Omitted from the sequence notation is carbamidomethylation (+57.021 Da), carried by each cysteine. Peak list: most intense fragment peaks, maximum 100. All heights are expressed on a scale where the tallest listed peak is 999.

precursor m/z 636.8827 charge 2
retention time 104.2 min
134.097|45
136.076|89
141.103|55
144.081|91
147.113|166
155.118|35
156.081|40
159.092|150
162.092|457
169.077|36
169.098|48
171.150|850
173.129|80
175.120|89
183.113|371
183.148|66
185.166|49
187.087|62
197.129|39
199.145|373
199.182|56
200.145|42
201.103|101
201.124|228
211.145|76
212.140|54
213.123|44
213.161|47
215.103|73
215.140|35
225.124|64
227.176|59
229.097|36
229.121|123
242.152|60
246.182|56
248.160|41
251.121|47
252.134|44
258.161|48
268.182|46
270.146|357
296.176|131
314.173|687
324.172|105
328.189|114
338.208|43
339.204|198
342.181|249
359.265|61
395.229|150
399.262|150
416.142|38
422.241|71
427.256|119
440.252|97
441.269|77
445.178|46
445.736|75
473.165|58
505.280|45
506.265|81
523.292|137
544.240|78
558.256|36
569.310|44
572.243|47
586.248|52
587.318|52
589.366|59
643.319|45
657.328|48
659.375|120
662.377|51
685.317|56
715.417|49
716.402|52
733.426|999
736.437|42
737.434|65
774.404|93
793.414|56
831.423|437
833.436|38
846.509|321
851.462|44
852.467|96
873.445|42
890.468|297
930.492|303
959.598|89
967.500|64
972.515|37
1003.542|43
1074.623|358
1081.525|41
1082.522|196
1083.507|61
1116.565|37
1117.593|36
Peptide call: VVDILPIQTFK, 99%
Chemical formula: C61H101N13O16 | Precursor error: +1.5 ppm | Explained intensity: 42% | Cleavages seen: 7 of 10 | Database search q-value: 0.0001 | Protein match: Peptidase S1 domain-containing protein (A0A8R2AIW4) | Position in protein: 277-287 | Taxon: Bombyx mori | Order taken from the database: P6-I7, T9-F10
Annotated peaks:
147.11 y1
171.15 a2
199.15 b2
314.17 b3
328.19 int VDI
339.20 int PIQ
395.23 y3
399.26 a4
427.26 b4
440.25 int PIQT
441.27 int VDIL
505.28 y4-H2O
506.27 y4-NH3
523.29 y4
587.32 int PIQTF
715.42 y6-H2O
716.40 y6-NH3
733.43 y6
846.51 y7
959.60 y8
1074.62 y9

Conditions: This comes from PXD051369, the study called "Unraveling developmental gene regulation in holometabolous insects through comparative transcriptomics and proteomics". The analysed material came from Bombyx mori. Experimental condition: material: whole animal; time: pupa, day 3 post-pupation; stage: pupa. Digestion was done with trypsin. Fragmentation: HCD; instrument: Orbitrap Exploris 480.